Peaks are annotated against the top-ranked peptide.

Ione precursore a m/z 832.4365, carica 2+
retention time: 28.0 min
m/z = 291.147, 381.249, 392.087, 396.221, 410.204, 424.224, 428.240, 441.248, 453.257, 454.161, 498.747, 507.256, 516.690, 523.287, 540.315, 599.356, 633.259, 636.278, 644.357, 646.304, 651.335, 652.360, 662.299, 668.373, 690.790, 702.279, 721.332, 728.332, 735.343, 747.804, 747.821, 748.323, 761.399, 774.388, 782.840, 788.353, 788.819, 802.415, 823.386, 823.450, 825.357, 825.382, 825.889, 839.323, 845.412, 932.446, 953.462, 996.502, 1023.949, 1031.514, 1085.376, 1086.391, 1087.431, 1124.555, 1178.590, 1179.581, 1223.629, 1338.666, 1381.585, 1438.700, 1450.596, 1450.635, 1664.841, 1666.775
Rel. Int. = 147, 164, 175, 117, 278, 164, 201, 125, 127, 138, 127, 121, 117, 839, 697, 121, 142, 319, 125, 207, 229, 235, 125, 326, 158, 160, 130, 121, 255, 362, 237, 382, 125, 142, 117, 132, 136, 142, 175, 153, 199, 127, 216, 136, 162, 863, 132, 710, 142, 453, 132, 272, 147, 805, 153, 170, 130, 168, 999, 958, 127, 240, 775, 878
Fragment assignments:
996.502 y_10
1124.555 y_12 +GA
1223.629 y_13 +V
761.399 y_16^2 +LAN
441.248 b_5
540.315 b_6 +V
668.373 b_8 +GA
424.224 b_5-NH3
523.287 b_6-NH3
Best match: AALANVGAPDAEAAPTPK
Certainty: 60%
Observed mass: 1662.858 Da

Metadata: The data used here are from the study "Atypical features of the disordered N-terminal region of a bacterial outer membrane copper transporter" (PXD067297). The sample analysed here came from Caulobacter vibrioides NA1000. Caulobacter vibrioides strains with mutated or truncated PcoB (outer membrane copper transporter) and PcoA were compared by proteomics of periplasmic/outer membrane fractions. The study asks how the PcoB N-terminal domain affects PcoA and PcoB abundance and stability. The sample: strain: NA1000; medium: PYE. The protein sample was treated with trypsin for digestion. Data were collected on timsTOF Pro.